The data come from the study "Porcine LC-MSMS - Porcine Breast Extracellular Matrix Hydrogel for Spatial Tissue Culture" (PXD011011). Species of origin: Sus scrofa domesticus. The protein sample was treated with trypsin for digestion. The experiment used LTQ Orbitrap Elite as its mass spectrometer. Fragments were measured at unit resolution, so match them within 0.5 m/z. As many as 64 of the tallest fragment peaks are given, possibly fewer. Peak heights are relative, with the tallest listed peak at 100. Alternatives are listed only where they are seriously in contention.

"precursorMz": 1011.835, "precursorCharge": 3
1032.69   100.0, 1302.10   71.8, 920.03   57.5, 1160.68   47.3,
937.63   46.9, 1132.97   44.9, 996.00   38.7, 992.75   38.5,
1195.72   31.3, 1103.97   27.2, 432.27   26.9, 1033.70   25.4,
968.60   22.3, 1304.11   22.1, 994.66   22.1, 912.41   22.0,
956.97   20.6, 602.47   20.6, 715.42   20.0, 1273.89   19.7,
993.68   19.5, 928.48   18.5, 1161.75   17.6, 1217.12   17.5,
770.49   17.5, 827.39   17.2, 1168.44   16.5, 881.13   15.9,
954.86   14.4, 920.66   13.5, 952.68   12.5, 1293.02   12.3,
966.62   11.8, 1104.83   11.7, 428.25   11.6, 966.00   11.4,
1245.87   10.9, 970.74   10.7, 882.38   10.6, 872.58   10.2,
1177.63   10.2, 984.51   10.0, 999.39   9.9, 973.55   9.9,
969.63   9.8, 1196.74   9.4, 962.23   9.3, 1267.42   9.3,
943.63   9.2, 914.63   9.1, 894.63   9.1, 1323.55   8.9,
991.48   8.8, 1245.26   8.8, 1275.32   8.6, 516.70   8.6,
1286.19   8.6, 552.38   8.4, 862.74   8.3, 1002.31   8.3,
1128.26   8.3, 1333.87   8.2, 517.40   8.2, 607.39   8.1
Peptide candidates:
- GPSGEP[+15.9949]GTAGPP[+15.9949]GTP[+15.9949]GPQGILGAP[+15.9949]GFLGLP[+15.9949]GSR, 0.65
Neutral mass: 3032.483 Da
Interpreted peaks: [(428.25, "b5"), (432.27, "y4"), (602.47, "y6"), (715.42, "y7"), (770.49, "b9"), (827.39, "b10"), (862.74, "y8"), (881.13, "b20^2"), (920.03, "y19^2"), (937.63, "b21^2"), (966.00, "b22^2"), (970.74, "y20^2"), (992.75, "b23-H2O^2"), (999.39, "y21^2"), (1032.69, "y10"), (1033.70, "y10 isotope"), (1132.97, "y24^2"), (1160.68, "y12"), (1161.75, "y12 isotope"), (1168.44, "y25^2"), (1177.63, "b14-H2O"), (1195.72, "b14"), (1196.74, "b14 isotope"), (1245.26, "b28^2"), (1273.89, "y13"), (1302.10, "b29^2"), (1304.11, "y28^2")]